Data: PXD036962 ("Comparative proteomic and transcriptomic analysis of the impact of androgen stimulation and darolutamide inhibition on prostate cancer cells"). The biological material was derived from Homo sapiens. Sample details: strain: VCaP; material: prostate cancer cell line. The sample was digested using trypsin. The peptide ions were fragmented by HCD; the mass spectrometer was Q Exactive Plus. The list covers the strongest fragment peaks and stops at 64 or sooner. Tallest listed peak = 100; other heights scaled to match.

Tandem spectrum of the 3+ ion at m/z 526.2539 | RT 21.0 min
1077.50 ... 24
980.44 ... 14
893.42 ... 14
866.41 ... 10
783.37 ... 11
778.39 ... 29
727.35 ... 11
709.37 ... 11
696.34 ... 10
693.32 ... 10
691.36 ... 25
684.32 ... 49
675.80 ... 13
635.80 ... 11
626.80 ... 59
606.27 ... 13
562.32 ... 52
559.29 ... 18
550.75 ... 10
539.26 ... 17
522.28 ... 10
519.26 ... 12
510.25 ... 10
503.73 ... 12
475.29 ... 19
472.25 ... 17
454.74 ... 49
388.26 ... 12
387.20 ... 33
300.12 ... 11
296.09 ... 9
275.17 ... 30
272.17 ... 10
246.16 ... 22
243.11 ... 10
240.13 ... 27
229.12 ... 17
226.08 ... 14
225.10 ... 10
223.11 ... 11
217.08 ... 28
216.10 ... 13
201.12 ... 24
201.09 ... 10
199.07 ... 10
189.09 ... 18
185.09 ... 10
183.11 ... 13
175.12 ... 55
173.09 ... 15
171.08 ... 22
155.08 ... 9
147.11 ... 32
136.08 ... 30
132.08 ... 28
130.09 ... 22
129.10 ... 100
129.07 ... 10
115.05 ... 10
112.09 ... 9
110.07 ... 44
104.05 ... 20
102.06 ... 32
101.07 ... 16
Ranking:
  NQEKPSN(deam)SESSLGAK: 0.99
PTMs: deamidation on N7
Calculated mass: 1575.7376 Da
Mass error: +1.4 ppm
Intensity explained: 38%
Bonds covered: 11 of 14
Protein: Nuclear speckle splicing regulatory protein 1 (NSRP1, Q9H0G5)
Position in protein: 485-499
Organism: Homo sapiens
Ions assigned: 101.07 is Imm-Q; 102.06 is Imm-E; 129.10 is y(1)-H2O; 130.09 is y(1)-NH3; 147.11 is y(1); 201.12 is y(2)-NH3; 225.10 is b(2)-H2O; 226.08 is b(2)-NH3; 243.11 is b(2); 275.17 is y(3); 300.12 is internal PSN(deam); 388.26 is y(4); 475.29 is y(5); 539.26 is y(11)²⁺; 562.32 is y(6); 691.36 is y(7); 778.39 is y(8); 893.42 is y(9); 980.44 is y(10); 1077.50 is y(11)